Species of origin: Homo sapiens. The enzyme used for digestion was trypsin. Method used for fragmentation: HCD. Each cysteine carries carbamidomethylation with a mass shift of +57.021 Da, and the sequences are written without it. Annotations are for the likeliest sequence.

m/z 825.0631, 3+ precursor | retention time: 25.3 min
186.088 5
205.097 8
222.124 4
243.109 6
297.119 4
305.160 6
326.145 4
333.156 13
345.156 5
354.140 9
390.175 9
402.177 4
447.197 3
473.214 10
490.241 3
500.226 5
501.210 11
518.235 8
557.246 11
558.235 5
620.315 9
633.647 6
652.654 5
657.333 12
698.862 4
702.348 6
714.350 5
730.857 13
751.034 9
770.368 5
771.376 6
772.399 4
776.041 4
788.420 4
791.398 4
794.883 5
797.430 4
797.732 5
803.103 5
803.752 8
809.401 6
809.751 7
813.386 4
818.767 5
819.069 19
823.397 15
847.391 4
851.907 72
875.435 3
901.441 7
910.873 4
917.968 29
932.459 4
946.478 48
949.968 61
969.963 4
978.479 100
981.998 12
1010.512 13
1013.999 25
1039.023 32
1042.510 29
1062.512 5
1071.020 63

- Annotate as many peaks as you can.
  620.315: y(6) | 875.435: y(9) | 932.459: y(10) | 702.348: y(14)++ | 730.857: y(15)++ | 794.883: y(16)++ | 823.397: y(17)++ | 851.907: y(18)++ | 901.441: y(19)++ | 949.968: y(20)++ | 978.479: y(21)++ | 1013.999: y(22)++ | 1042.510: y(23)++ | 1071.020: y(24)++ | 714.350: y(24)+++ | 776.041: y(26)+++ | 205.097: b(2) | 333.156: b(3) | 390.175: b(4) | 447.197: b(5) | 518.235: b(6) | 771.376: b(9) | 698.862: y(15)-CH4SO++ | 791.398: y(17)-CH4SO++ | 917.968: y(20)-CH4SO++ | 946.478: y(21)-CH4SO++ | 969.963: y(21)-NH3++ | 981.998: y(22)-CH4SO++ | 1010.512: y(23)-CH4SO++ | 1039.023: y(24)-CH4SO++ | 1062.512: y(24)-NH3++ | 500.226: b(6)-H2O | 501.210: b(6)-NH3 | 557.246: b(7)-H2O | 558.235: b(7)-NH3 | 305.160: a(3) | 490.241: a(6) | 819.069: precursor-H2O+++ | 186.088: int. GQ | 243.109: int. GQG

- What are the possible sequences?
  FGQGGAGPVGGQGPR(+14.02)GM(+15.99)GPGTPAGYGR [0.99]